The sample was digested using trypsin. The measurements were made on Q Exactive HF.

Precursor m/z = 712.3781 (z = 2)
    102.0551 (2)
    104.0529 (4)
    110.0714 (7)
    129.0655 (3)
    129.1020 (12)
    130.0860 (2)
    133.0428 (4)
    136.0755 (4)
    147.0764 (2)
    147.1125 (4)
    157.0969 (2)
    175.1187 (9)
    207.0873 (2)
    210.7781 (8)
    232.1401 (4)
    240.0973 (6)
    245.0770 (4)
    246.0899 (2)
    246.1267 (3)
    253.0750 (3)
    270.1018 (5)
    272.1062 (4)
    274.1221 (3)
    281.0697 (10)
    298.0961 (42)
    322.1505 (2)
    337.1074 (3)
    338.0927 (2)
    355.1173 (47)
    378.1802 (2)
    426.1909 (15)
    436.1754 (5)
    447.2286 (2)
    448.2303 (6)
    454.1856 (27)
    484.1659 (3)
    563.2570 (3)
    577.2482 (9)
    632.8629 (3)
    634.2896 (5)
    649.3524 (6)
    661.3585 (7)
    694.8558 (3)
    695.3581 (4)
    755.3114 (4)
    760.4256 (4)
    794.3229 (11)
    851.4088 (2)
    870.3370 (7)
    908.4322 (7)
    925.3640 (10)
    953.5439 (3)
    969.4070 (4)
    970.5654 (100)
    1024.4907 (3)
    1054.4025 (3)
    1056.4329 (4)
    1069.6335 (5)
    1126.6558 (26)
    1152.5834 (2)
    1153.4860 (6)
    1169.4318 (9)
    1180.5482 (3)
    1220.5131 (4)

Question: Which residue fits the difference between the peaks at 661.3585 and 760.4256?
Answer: The residue matching the gap of 99.0671 is valine (V), residue mass 99.0684.

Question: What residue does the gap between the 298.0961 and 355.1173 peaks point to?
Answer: gap=57.0212; residue=glycine (G); residue mass=57.0215

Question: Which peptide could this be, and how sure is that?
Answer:
#1 C[+57.0215]HGVPLVTISQGR: 0.99

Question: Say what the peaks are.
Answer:
110.0714: immonium H
129.1020: internal-GV-CO
133.0428: a1+
157.0969: internal-GV
175.1187: y1+
232.1401: y2+
270.1018: a2+
298.0961: b2+
337.1074: b3-H2O+
355.1173: b3+
426.1909: a4+
436.1754: b4-H2O+
447.2286: y4+
454.1856: b4+
661.3585: y6+
760.4256: y7+
953.5439: y9-NH3+
970.5654: y9+
1069.6335: y10+
1126.6558: y11+

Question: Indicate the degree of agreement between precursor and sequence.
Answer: The mass error is +1.0 ppm, as the calculated m/z is 712.3774.

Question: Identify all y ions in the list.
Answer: y1, y2, y4, y6, y7, y9, y10 and y11.

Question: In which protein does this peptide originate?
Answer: dihydropyrimidinase (LOC116307765, A0A6P8JAU8, Actinia tenebrosa), residues 433 to 445.